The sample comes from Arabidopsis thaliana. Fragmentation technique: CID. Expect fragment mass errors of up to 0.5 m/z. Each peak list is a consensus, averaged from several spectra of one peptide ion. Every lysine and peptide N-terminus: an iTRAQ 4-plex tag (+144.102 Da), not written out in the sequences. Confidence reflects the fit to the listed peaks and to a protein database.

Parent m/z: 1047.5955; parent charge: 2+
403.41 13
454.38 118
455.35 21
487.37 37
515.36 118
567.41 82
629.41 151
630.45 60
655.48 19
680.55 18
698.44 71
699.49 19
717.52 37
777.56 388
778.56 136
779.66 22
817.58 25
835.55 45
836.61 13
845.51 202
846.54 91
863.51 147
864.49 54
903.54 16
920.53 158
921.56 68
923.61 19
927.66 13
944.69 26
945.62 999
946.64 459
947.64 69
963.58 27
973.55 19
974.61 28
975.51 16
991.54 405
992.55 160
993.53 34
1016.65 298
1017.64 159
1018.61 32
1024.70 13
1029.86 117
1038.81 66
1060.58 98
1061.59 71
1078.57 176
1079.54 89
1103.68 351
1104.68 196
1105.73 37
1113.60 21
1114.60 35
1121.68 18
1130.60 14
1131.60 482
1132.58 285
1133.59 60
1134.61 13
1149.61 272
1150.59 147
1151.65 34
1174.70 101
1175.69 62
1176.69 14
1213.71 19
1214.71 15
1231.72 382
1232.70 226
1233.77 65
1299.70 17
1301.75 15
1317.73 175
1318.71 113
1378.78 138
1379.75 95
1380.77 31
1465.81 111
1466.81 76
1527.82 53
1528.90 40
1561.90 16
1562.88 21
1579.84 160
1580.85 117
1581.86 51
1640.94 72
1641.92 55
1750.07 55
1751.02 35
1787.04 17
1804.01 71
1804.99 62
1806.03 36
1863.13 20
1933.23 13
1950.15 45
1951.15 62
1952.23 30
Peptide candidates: {"SIGINSFGASAPAPLLYK": "99%"}
Formula: C92[13C]6H156N22[15N]2O26
Calculated mass: 2093.1765 Da
Protein: Transketolase-1, chloroplastic (TKL-1, Q8RWV0)
Location: 707-724
Order not shown by the fragments: G3-I4, P12-A13
Peak annotations: y2 (454.38); y2+i (455.35); a4 (487.37); b4 (515.36); y3 (567.41); b5 (629.41); b5+i (630.45); y4 (680.55); b6-18 (698.44); y5 (777.56); y5+i (778.56); a7 (835.55); b7-18 (845.51); b7 (863.51); b7+i (864.49); b8 (920.53); b8+i (921.56); y7 (945.62); y7+i (946.64); a9 (963.58); b9-18 (973.55); b9-17 (974.61); b9-17+i (975.51); b9 (991.54); b9+i (992.55); y8 (1016.65); y8+i (1017.64); parent-18^2 (1038.81); b10-18 (1060.58); b10 (1078.57); b10+i (1079.54); y9 (1103.68); y9+i (1104.68); b11-18 (1131.60); b11 (1149.61); b11+i (1150.59); y10 (1174.70); y10+i (1175.69); y11-18 (1213.71); y11 (1231.72); y11+i (1232.70); b13-18 (1299.70); b13 (1317.73); b13+i (1318.71); y12 (1378.78); y12+i (1379.75); y13 (1465.81); y13+i (1466.81); b15 (1527.82); b15+i (1528.90); y14-18 (1561.90); y14-17 (1562.88); y14 (1579.84); y14+i (1580.85); b16 (1640.94); b16+i (1641.92); y16 (1750.07); y16+i (1751.02); b17 (1804.01); b17+i (1804.99); y17 (1863.13)